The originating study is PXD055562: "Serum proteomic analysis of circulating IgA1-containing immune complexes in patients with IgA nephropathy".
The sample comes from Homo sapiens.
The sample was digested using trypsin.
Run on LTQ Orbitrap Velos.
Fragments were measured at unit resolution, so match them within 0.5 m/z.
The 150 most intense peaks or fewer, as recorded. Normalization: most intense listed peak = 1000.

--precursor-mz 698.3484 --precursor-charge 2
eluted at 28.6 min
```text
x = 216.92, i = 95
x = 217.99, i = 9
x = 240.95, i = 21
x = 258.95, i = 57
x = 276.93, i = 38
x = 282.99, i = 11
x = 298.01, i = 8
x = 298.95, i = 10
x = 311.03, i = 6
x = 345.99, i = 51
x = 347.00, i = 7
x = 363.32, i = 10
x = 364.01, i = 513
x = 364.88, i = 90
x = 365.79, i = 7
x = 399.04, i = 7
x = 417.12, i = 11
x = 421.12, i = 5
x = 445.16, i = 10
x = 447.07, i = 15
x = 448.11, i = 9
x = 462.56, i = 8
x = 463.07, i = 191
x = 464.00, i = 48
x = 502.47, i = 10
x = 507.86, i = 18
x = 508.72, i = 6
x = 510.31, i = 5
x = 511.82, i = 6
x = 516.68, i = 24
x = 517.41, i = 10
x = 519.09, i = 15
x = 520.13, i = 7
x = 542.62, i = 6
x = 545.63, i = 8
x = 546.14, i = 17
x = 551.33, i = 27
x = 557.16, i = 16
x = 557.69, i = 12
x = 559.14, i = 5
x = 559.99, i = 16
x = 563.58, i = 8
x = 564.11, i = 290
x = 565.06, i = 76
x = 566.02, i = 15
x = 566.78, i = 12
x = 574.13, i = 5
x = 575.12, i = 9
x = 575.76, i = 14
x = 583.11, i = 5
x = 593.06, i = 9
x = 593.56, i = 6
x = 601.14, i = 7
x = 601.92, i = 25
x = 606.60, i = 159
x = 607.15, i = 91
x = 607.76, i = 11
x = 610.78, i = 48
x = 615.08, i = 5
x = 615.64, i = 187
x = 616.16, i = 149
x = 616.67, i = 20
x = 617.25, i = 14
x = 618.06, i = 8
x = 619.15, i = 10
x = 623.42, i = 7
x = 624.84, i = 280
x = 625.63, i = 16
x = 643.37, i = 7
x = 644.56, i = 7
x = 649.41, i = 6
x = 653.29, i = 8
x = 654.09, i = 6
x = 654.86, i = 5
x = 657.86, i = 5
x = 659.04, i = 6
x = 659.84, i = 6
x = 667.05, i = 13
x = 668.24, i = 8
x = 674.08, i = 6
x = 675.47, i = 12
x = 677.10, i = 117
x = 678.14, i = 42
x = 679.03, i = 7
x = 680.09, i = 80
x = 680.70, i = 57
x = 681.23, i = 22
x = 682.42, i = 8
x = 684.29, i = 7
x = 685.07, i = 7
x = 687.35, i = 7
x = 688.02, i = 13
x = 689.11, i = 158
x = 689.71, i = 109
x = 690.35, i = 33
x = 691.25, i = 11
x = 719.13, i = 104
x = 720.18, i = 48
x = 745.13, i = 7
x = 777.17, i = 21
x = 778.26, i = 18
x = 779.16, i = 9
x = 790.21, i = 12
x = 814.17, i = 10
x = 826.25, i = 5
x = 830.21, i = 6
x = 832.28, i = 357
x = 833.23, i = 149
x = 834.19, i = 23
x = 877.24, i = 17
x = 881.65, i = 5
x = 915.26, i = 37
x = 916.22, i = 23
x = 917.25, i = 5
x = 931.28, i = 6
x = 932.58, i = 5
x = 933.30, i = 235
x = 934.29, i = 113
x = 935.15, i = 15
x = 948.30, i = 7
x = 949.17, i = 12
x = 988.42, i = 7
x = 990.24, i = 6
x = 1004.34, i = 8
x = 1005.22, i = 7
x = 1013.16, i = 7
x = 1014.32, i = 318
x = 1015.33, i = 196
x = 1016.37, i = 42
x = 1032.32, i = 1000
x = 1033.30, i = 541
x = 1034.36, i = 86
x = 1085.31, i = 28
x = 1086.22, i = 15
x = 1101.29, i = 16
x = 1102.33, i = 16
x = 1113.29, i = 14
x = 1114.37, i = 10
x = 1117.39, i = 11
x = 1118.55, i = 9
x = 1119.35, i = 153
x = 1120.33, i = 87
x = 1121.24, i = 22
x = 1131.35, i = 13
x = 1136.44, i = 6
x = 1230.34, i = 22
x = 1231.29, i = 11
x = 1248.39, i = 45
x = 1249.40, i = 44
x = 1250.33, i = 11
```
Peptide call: YFAHSILTVSEE
Probability correct: 99%
Molecular formula: C64H94N14O21
Explained intensity: 74%
Peptide ends: one end was not made by the enzyme
Annotation: y2 (276.93) | y3 (364.01) | y4 (463.07) | y5 (564.11) | y6 (677.10) | y9 (1014.32) | y10 (1085.31) | b6 (719.13) | b7 (832.28) | b8 (933.30) | b9 (1032.32) | b9(2+) (516.68) | b10 (1119.35) | b11 (1248.39) | b11(2+) (624.84) | y2-H2O (258.95) | y3-H2O (345.99) | b8-H2O (915.26) | b11-H2O (1230.34) | b11-H2O(2+) (615.64) | precursor-H2O(2+) (689.11) | y3 M+1 (364.88) | y4 M+1 (464.00) | y5 M+1 (565.06) | y6 M+1 (678.14) | b6 M+1 (720.18) | b7 M+1 (833.23) | b8-H2O M+1 (916.22) | b8 M+1 (934.29) | y9 M+1 (1015.33) | b9 M+1 (1033.30) | y10 M+1 (1086.22) | b10 M+1 (1120.33) | b11-H2O M+1 (1231.29) | b11 M+1 (1249.40)